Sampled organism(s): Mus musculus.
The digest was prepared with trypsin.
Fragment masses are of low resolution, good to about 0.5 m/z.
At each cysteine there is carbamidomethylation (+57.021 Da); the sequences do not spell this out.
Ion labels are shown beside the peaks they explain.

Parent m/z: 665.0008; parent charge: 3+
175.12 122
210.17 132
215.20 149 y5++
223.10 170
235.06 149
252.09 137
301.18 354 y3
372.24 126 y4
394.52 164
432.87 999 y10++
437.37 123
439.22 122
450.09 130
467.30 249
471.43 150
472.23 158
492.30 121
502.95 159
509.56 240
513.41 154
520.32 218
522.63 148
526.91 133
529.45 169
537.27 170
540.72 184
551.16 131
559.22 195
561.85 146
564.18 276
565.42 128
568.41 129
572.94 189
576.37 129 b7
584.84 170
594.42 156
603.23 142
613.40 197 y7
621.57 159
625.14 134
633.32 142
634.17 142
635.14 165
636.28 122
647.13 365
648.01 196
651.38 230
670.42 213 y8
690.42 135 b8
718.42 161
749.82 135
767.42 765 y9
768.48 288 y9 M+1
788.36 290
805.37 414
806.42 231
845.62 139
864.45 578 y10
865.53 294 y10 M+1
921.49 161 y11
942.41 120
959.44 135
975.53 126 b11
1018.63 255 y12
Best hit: GLPGPPGNNGNPGPPGPSGAPGK [99%]
Modified residues: none
Elemental formula: C86H133N27O28
Precursor error: -0.4 ppm